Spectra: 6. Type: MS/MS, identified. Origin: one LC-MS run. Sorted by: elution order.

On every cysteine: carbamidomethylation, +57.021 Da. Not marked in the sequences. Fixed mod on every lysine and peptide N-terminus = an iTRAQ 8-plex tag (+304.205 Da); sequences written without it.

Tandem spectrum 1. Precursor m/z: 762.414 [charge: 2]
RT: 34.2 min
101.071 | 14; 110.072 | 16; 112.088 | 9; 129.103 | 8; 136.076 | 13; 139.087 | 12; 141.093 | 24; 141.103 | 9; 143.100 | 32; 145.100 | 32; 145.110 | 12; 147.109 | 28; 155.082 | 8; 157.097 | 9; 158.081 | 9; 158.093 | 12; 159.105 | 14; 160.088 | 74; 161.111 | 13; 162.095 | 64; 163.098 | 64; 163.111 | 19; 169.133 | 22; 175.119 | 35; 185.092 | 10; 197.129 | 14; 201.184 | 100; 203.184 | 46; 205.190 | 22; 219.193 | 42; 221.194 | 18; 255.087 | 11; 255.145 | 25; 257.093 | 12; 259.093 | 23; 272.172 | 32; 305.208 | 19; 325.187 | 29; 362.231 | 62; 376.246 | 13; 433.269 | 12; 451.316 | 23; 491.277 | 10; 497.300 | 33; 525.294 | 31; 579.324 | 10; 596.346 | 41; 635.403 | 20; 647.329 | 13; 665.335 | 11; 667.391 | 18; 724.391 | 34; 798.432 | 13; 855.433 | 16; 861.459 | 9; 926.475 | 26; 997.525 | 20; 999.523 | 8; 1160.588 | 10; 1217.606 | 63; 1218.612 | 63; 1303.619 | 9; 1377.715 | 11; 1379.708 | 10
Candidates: {"GYAQMAPVQPR isolated at M+2": "near certain, 99%"}
Intensity explained: 31% | Cleavages seen: 8 of 10 | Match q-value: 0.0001
What each peak is: 101.071 imm(Q); 112.088 imm(R-NH3); 136.076 imm(Y); 158.093 y_1-NH3; 175.119 y_1; 255.145 y_2-NH3; 272.172 y_2; 325.187 internal PVQ; 362.231 b_1; 497.300 a_2; 525.294 b_2; 579.324 y_5-NH3; 596.346 b_3; 667.391 y_6; 724.391 b_4; 798.432 y_7; 855.433 b_5; 926.475 b_6; 997.525 y_9; 1160.588 y_10

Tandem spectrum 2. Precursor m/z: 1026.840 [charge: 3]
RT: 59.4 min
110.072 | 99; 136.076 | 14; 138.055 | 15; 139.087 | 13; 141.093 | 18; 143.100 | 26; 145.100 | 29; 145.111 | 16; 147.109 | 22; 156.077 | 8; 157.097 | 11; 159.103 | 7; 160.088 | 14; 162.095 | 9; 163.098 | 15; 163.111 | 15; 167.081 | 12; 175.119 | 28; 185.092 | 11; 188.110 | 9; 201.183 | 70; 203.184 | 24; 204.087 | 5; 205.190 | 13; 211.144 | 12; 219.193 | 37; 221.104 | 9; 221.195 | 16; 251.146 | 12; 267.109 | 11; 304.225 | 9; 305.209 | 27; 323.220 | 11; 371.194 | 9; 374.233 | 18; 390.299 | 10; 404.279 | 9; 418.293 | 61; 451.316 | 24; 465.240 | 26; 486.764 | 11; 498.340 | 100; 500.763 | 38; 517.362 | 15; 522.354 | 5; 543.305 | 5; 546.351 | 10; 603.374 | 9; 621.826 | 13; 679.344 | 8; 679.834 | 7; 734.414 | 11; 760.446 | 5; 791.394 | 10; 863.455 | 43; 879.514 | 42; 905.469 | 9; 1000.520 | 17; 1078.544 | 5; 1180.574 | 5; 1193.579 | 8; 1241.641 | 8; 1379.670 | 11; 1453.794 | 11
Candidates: {"IQGMEHLEN[Deamidated]GPSVSVDYNTSDPLIR isolated at M+2": "very likely, 90%"}
Intensity explained: 49% | Cleavages seen: 13 of 24
What each peak is: 110.072 imm(H); 136.076 imm(Y); 157.097 internal PS-CO; 167.081 internal PS-H2O; 175.119 y_1; 185.092 internal PS; 211.144 internal PL; 267.109 internal EH; 305.209 intact tag; 371.194 internal PSVS; 390.299 a_1; 418.293 b_1; 498.340 y_4; 500.763 b_6^2; 546.351 b_2; 603.374 b_3; 621.826 b_8^2; 679.344 b_9^2; 734.414 b_4; 791.394 b_12-NH3^2; 863.455 b_5; 1000.520 b_6; 1078.544 y_9; 1180.574 b_19-NH3^2; 1193.579 y_10; 1379.670 y_12

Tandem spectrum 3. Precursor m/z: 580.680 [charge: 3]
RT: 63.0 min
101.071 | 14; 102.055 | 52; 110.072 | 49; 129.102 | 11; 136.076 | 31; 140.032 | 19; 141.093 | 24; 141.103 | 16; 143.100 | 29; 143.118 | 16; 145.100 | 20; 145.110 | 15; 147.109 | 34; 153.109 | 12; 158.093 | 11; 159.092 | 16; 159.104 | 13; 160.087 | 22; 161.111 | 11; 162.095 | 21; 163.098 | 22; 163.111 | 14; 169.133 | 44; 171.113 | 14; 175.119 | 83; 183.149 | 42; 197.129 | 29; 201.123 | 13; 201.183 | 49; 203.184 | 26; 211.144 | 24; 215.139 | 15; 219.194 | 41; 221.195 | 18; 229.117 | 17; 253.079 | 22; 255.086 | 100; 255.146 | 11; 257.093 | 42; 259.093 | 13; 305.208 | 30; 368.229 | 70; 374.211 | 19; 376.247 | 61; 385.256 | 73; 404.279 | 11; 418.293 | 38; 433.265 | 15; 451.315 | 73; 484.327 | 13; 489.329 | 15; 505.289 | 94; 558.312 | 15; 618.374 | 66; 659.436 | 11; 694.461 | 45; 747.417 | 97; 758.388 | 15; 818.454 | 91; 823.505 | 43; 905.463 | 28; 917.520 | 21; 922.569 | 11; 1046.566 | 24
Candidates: {"AELEAVELPVPIR": "near certain, 99%"}
Intensity explained: 42% | Cleavages seen: 10 of 12 | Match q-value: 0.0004
What each peak is: 102.055 imm(E); 158.093 y_1-NH3; 175.119 y_1; 368.229 y_3-NH3; 376.247 b_1; 385.256 y_3; 484.327 y_4; 505.289 b_2; 618.374 b_3; 694.461 y_6; 747.417 b_4; 818.454 b_5; 823.505 y_7; 917.520 b_6; 922.569 y_8; 1046.566 b_7

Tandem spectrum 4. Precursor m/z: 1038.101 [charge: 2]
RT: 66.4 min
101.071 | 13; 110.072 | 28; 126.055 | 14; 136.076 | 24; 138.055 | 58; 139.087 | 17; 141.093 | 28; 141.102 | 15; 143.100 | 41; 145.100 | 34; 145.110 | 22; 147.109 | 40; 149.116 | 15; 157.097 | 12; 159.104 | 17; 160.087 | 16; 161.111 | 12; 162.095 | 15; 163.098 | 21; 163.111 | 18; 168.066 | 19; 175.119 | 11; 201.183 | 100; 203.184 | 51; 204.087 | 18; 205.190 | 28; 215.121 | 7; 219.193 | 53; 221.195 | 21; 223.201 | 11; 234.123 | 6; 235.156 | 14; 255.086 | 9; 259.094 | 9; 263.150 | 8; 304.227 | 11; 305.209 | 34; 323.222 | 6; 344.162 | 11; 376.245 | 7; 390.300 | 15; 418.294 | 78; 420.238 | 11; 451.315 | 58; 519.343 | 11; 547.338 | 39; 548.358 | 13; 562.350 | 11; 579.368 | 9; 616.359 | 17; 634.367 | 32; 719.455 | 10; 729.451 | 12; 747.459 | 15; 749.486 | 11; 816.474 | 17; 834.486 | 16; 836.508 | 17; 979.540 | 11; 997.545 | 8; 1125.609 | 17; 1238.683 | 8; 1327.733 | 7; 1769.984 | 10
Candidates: {"LESLSYQLSGLQK isolated at M+1": "near certain, 99%"}
Intensity explained: 36% | Cleavages seen: 11 of 12 | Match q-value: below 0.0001
What each peak is: 101.071 imm(Q); 136.076 imm(Y); 305.209 intact tag; 390.300 a_1; 418.294 b_1; 451.315 y_1; 519.343 a_2; 547.338 b_2; 562.350 y_2-NH3; 579.368 y_2; 616.359 b_3-H2O; 634.367 b_3; 719.455 a_4; 729.451 b_4-H2O; 747.459 b_4; 749.486 y_4; 816.474 b_5-H2O; 834.486 b_5; 836.508 y_5; 979.540 b_6-H2O; 997.545 b_6; 1125.609 b_7; 1238.683 b_8; 1327.733 y_9

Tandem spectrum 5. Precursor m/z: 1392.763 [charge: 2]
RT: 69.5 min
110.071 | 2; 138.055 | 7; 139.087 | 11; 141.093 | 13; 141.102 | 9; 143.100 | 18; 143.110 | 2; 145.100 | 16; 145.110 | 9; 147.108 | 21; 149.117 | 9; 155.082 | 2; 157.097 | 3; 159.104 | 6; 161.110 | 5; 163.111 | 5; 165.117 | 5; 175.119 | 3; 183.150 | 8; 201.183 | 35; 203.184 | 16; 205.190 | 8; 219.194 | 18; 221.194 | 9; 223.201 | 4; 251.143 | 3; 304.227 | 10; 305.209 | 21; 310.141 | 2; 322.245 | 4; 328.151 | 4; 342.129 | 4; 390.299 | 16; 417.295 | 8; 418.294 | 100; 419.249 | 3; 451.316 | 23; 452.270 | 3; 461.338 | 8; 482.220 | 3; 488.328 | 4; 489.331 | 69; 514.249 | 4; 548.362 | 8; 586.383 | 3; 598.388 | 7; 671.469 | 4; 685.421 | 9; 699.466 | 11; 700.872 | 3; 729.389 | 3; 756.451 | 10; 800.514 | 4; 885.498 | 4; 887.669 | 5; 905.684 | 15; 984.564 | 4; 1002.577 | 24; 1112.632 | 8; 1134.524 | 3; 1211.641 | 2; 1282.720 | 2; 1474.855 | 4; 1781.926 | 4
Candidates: {"LAPITSDPTEATAVGAVEASFK isolated at M+1": "near certain, 99%"}
Intensity explained: 51% | Cleavages seen: 14 of 21 | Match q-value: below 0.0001
What each peak is: 157.097 internal VG; 305.209 intact tag; 328.151 internal PTE; 390.299 a_1; 418.294 b_1; 451.316 y_1; 461.338 a_2; 489.331 b_2; 514.249 internal PITSD; 586.383 b_3; 598.388 y_2; 671.469 a_4; 685.421 y_3; 699.466 b_4; 756.451 y_4; 800.514 b_5; 885.498 y_5; 984.564 y_6; 1002.577 b_7; 1112.632 y_8; 1282.720 y_10; 1781.926 y_15

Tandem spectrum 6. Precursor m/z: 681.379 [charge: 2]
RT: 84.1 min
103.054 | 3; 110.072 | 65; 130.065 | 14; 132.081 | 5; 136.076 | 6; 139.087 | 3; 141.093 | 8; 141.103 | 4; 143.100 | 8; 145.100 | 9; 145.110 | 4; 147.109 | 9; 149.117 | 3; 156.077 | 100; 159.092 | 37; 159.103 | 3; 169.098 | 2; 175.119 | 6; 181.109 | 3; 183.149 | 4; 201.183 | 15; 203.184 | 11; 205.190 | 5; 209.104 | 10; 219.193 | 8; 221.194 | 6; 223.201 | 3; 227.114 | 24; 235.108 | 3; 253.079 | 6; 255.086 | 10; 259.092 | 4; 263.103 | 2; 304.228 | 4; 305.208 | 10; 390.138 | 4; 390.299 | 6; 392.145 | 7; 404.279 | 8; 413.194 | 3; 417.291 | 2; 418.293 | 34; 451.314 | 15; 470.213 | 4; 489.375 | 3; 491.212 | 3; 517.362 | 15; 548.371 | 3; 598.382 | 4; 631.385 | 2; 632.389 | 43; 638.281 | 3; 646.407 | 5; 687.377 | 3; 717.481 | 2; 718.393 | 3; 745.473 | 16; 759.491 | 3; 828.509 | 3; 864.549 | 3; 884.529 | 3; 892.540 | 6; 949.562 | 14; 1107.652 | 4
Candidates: {"LVDLFGWAH": "near certain, 99%"}
Intensity explained: 60% | Cleavages seen: 8 of 8 | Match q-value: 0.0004
What each peak is: 110.072 imm(H); 156.077 y_1; 159.092 imm(W); 209.104 y_2-H2O; 227.114 y_2; 390.299 a_1; 413.194 y_3; 418.293 b_1; 470.213 y_4; 517.362 b_2; 632.389 b_3; 717.481 a_4; 745.473 b_4; 864.549 a_5; 892.540 b_5; 949.562 b_6

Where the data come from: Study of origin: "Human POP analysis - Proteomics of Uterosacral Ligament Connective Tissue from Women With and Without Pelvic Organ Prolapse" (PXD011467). The origin of the sample is Homo sapiens. Sample details: material: uterosacral ligament connective tissue. The digesting enzyme was trypsin. Data were collected on Q Exactive.